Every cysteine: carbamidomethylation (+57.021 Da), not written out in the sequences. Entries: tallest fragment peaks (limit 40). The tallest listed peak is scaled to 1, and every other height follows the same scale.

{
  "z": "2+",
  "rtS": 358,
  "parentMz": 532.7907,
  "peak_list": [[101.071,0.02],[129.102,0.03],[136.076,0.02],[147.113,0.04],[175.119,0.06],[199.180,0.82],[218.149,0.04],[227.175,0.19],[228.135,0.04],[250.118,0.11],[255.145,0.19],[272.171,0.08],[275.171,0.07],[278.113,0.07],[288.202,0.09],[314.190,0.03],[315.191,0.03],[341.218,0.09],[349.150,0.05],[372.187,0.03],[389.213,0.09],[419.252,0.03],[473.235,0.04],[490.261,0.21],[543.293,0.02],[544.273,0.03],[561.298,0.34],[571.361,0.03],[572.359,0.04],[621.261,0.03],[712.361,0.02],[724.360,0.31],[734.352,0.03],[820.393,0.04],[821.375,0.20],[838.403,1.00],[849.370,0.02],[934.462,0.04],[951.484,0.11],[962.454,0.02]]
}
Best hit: LINYATNGAK
Certainty: near certain
Mods: none | Chemical formula: C47H77N13O15 | Calculated monoisotopic mass: 1063.5662 Da | Matched intensity: 85% | Measured neutral mass: 1063.567 Da
Ions assigned: 147.113 y1+; 218.149 y2+; 275.171 y3+; 389.213 y4+; 490.261 y5+; 561.298 y6+; 724.360 y7+; 838.403 y8+; 951.484 y9+; 227.175 b2+; 341.218 b3+; 129.102 y1-H2O+; 372.187 y4-NH3+; 473.235 y5-NH3+; 543.293 y6-H2O+; 544.273 y6-NH3+; 820.393 y8-H2O+; 821.375 y8-NH3+; 934.462 y9-NH3+; 199.180 a2+; 228.135 IN internal; 250.118 NY-CO internal; 278.113 NY internal; 349.150 NYA internal; 136.076 immonium Y

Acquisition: Cleavage enzyme: trypsin. Mass spectrometer used: Orbitrap Fusion Lumos.